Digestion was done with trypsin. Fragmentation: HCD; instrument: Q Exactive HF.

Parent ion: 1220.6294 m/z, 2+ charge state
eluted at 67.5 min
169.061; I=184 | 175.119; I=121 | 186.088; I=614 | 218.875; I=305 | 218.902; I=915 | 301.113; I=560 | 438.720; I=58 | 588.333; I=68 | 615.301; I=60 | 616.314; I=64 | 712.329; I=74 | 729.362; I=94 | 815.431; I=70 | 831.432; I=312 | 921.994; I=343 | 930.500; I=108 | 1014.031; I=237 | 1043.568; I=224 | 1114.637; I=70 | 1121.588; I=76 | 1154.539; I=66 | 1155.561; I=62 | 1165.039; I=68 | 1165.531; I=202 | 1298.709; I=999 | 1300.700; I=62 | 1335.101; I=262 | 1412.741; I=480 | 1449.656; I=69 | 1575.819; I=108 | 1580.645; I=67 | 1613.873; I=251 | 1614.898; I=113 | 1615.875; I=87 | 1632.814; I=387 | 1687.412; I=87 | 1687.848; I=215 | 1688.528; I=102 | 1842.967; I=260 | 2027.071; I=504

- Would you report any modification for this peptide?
  None.

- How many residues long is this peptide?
  Residues: 23.

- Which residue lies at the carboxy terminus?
  Arginine, i.e. R.

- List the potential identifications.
  NADIPSPLGYNPSALVNQSEVVR
Estimated probability: 99%
Lower-ranked matches: none in contention

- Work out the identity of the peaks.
  169.061 -> b2-NH3, 175.119 -> y1, 186.088 -> b2, 301.113 -> b3, 831.432 -> y7, 921.994 -> y17 2+, 930.500 -> y8, 1014.031 -> y19 2+, 1043.568 -> y9, 1114.637 -> y10, 1298.709 -> y12, 1412.741 -> y13, 1575.819 -> y14, 1632.814 -> y15, 1842.967 -> y17, 2027.071 -> y19